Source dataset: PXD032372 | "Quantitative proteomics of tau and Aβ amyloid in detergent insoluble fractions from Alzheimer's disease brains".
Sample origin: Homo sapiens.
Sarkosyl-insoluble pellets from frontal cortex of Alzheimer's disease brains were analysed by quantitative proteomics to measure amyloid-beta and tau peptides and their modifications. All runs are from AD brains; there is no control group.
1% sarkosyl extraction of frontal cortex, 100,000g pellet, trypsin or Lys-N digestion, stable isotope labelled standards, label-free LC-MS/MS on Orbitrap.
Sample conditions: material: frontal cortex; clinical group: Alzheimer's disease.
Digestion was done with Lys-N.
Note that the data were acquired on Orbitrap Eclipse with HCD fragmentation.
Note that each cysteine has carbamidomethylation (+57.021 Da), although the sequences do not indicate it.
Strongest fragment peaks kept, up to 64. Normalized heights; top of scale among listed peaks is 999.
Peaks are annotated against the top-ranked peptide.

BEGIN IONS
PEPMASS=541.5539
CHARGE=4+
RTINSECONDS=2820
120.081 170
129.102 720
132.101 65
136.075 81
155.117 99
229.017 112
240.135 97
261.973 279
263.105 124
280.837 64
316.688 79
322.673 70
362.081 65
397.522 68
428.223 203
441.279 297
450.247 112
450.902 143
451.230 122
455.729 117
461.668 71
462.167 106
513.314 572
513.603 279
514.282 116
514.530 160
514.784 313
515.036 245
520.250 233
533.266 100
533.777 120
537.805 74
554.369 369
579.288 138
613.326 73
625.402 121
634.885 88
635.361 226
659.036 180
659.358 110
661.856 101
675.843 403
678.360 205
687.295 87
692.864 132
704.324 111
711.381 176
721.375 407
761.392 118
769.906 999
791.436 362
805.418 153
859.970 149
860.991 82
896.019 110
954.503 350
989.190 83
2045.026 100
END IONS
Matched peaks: b2-18^2+ (120.08), b2-17 (240.14), b4 (441.28), y14^3+ (513.60), b5 (554.37), b6 (625.40), y11^2+ (635.36), b18^3+ (659.04), y12^2+ (692.86), y13^2+ (721.38), y14-17^2+ (761.39), y14^2+ (769.91), y15^2+ (805.42)
Peptide candidates:
#1 KQALIAPGDAERQQRLAQVA: fairly confident, 90%
Modifications: none
Calculated monoisotopic mass: 2162.1920 Da
Bonds covered: 7 of 19
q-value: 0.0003
Taxon: Homo sapiens
Neutral mass: 2162.186 Da
Residues whose order the peaks leave open: K1-L4, A10-Q18, V19-A20